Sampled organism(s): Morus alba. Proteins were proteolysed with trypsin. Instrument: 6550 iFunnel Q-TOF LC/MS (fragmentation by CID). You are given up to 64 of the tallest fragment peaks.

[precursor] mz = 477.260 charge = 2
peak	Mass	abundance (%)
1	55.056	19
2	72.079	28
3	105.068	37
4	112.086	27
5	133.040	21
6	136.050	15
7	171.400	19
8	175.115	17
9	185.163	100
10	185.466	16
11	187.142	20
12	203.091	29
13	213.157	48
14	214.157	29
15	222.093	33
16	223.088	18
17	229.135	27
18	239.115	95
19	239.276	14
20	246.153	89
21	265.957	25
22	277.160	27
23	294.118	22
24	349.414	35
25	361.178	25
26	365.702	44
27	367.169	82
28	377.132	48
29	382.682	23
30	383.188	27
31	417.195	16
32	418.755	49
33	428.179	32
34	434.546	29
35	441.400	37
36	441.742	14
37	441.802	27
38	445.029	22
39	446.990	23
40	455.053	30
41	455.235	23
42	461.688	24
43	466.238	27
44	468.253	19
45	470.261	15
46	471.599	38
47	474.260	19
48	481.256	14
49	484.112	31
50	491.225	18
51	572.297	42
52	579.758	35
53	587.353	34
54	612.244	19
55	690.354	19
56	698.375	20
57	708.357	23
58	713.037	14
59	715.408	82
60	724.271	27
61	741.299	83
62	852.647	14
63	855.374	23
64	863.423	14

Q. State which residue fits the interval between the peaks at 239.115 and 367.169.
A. A gap of 128.054 fits glutamine (Q), residue mass 128.059.

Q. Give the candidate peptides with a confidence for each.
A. THQLIDAR - high, 99%

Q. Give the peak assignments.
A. imm. R-17 = 112.086; y1 = 175.115; b2 = 239.115; y2 = 246.153; y3 = 361.178; b3 = 367.169; precursor-18(2+) = 468.253; y4 = 474.260; y5 = 587.353; b6-18 = 690.354; y6-17 = 698.375; b6 = 708.357; y6 = 715.408